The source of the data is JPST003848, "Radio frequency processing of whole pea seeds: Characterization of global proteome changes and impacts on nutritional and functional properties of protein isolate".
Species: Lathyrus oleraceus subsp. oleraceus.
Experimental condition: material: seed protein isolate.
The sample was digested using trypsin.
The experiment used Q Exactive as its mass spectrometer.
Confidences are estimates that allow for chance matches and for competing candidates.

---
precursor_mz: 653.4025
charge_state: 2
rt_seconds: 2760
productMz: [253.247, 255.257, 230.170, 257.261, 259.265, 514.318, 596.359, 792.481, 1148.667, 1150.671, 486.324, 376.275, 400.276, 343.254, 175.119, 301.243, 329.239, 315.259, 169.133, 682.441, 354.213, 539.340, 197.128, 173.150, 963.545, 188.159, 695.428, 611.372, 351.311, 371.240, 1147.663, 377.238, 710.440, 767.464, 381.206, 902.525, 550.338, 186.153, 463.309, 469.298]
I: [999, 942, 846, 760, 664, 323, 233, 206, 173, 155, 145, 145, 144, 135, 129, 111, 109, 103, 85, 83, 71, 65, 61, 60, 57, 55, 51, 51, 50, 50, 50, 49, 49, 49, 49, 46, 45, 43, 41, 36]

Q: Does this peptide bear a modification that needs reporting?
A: Yes, report a TMT 6/10/11-plex tag on the N-terminus and a TMT 6/10/11-plex tag on K8.

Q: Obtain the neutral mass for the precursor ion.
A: With 1.00728 as the proton mass, (m/z − 1.00728) × 2 = 1304.790 Da.

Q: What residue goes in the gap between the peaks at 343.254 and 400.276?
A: A residue mass of 57.021, that of glycine (G), matches the observed gap of 57.022.

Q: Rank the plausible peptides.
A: [TMT6plex]-LGNPVGYK[TMT6plex]
Confidence: high, 99%

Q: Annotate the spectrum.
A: 230.170 -> whole tag, 315.259 -> a(1), 343.254 -> b(1), 376.275 -> y(1), 400.276 -> b(2), 486.324 -> a(3), 514.318 -> b(3), 539.340 -> y(2), 596.359 -> y(3), 611.372 -> b(4), 682.441 -> a(5), 695.428 -> y(4), 710.440 -> b(5), 767.464 -> b(6), 792.481 -> y(5), 963.545 -> y(7)

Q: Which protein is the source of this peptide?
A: Amine oxidase (KIW84_053182, A0A9D4WPS3, Pisum sativum), residues 596 to 603.

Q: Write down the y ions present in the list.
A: y1, y2, y3, y4, y5 and y7.

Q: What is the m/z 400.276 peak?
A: The ion b(2) accounts for m/z 400.276: the first 2 residues (LG), charge 1+.